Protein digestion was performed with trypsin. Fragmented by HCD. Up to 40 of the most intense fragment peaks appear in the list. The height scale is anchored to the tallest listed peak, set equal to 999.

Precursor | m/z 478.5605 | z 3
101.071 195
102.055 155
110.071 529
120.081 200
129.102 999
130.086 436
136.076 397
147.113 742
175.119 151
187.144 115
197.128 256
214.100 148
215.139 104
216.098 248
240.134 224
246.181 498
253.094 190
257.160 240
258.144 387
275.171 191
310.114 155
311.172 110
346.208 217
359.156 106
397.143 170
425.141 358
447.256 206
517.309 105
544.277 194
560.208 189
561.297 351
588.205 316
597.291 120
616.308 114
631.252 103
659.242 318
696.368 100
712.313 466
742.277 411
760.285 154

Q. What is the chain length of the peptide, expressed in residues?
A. 13 residues long.

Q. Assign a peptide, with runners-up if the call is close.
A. DGDHYATLNTAQK, secure

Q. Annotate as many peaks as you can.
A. 129.10 y(1)-H2O | 147.11 y(1) | 110.07 imm(H) | 130.09 y(1)-NH3 | 742.28 b(7)-H2O | 136.08 imm(Y) | 258.14 y(2)-NH3 | 425.14 b(4) | 561.30 y(5) | 659.24 b(6) | 588.21 b(5) | 197.13 int TL-H2O | 216.10 int NT | 257.16 y(2)-H2O | 346.21 y(3) | 447.26 y(4) | 101.07 imm(Q) | 544.28 y(5)-NH3 | 275.17 y(2) | 253.09 int DH | 560.21 a(5) | 310.11 int GDH | 760.29 b(7) | 187.14 int TL-CO | 215.14 int TL

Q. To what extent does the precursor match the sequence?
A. Compared with the calculated m/z (478.5600), the error amounts to +1.0 ppm.

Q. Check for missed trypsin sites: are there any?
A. Zero.